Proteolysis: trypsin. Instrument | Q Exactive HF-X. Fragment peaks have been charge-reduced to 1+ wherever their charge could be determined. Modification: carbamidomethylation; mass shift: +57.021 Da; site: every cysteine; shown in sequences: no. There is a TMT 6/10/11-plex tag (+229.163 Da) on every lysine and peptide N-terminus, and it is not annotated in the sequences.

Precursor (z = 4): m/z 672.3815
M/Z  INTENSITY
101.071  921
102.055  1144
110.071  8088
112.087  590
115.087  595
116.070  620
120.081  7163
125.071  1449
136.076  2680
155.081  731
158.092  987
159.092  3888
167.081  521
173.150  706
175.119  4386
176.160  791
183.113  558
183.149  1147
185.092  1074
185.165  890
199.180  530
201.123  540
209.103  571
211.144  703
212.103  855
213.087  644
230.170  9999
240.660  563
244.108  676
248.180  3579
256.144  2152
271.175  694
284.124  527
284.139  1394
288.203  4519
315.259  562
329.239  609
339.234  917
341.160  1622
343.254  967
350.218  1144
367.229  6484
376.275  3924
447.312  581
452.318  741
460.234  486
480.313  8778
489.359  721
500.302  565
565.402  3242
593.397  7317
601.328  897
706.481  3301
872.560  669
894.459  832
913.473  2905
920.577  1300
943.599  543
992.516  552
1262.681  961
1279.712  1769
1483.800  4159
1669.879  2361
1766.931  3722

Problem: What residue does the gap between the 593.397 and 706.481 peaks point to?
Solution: The spacing of 113.084 matches leucine or isoleucine (L/I), whose residue mass is 113.084.

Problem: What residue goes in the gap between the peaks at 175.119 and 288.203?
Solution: The separation is 113.084, consistent with leucine or isoleucine (L/I) at residue mass 113.084.

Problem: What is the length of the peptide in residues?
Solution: Residue count: 21.

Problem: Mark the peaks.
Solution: 175.119 y1 +R, 288.203 y2 +I, 601.328 y5 +PSE, 913.473 y8 +PTN, 1279.712 y11 +PLR, 1483.800 y13 +GF, 1669.879 y14 +W, 1766.931 y15 +P, 367.229 b1 +H, 480.313 b2 +L, 240.660 b2++, 593.397 b3 +I, 706.481 b4 +L, 920.577 b6 +VD, 158.092 y1-NH3, 271.175 y2-NH3, 1262.681 y11-NH3, 339.234 a1, 452.318 a2, 565.402 a3, 167.081 int. PS-H2O, 183.149 int. PL-CO, 185.092 int. PS, 211.144 int. PL, 212.103 int. NP, 213.087 int. DP, 244.108 int. WG, 256.144 int. PW-CO, 284.139 int. PW, 341.160 int. PWG, 102.055 imm. E, 110.071 imm. H, 112.087 imm. R-NH3, 120.081 imm. F, 159.092 imm. W, 230.170 tag ion

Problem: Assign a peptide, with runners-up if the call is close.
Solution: HLILVDPWGFPLRPTNPSEIR [0.99]